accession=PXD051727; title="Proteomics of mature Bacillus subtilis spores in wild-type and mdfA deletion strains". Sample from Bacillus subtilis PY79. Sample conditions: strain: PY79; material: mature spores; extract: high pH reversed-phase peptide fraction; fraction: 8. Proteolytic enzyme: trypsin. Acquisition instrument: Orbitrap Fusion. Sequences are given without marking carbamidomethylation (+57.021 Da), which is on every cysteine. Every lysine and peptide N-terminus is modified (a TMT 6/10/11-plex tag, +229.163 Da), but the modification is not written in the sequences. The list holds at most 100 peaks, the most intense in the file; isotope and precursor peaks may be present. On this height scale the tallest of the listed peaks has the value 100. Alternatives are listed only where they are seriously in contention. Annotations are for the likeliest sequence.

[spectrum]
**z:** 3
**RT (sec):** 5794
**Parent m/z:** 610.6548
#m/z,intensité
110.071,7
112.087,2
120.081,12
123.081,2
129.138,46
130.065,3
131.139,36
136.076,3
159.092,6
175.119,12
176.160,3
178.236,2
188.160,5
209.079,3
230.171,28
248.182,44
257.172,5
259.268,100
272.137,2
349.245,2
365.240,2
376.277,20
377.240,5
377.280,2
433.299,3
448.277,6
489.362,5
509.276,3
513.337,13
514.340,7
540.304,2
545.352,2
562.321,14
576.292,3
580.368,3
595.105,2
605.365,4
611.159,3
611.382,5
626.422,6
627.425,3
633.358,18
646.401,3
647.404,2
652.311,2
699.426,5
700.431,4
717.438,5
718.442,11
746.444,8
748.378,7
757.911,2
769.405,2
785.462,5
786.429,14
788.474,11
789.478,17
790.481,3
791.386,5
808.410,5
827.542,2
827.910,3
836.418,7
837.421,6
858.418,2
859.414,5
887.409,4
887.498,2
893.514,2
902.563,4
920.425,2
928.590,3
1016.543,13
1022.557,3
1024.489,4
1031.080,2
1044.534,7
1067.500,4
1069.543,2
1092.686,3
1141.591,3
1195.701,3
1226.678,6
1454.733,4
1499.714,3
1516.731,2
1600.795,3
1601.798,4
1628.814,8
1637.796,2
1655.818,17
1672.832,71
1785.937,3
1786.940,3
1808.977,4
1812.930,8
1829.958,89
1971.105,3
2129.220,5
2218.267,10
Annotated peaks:
mz,ion
112.087,imm R-NH3
120.081,imm F
129.138,reporter
131.139,reporter
159.092,imm W
175.119,y1
230.171,whole tag
272.137,y2-NH3
349.245,a1
377.240,b1
448.277,b2
562.321,b3
576.292,y4
605.365,a4
633.358,b4
746.444,b5
769.405,y6-NH3
786.429,y6
893.514,b6
920.425,y7-NH3
1016.543,a7
1044.534,b7
1067.500,y8-NH3
1141.591,b8
1829.958,prec
Best hit: FANAIFEPLWTNR + a sodium ion in place of a proton (+21.982 Da) (site open) - fairly confident, 90%
Species: Bacillus subtilis